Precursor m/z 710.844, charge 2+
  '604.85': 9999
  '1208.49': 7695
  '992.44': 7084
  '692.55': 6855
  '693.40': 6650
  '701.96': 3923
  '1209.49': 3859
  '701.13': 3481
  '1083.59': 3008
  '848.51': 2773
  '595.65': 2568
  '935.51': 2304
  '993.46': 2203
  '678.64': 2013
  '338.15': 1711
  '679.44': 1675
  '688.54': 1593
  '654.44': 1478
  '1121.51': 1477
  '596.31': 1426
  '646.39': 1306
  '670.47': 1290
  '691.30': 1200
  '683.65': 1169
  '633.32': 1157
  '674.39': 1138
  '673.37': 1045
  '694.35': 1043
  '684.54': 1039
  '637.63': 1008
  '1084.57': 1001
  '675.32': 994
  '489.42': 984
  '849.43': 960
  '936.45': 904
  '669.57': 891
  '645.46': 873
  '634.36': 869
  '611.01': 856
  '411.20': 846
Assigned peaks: 411.20 is b4-H2O, 604.85 is y11(2+), 633.32 is y5, 645.46 is y12-H2O(2+), 654.44 is y12(2+), 701.96 is parent-H2O(2+), 848.51 is y7, 849.43 is y7 13C, 935.51 is y8, 936.45 is y8 13C, 992.44 is y9, 993.46 is y9 13C, 1121.51 is y10, 1208.49 is y11, 1209.49 is y11 13C
Peptide candidates:
1. LVSEGSSQDELEK (confidence 99%)
Mods: none | Theoretical neutral mass: 1419.6729 Da | Neutral mass: 1419.673 Da | Order not fixed by the main ion series: S7-Q8, D9-K13

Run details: Protein digestion was performed with trypsin. The spectra come from LTQ Orbitrap Velos, and fragmentation was by CID. Fragment masses are of low resolution, good to about 0.5 m/z.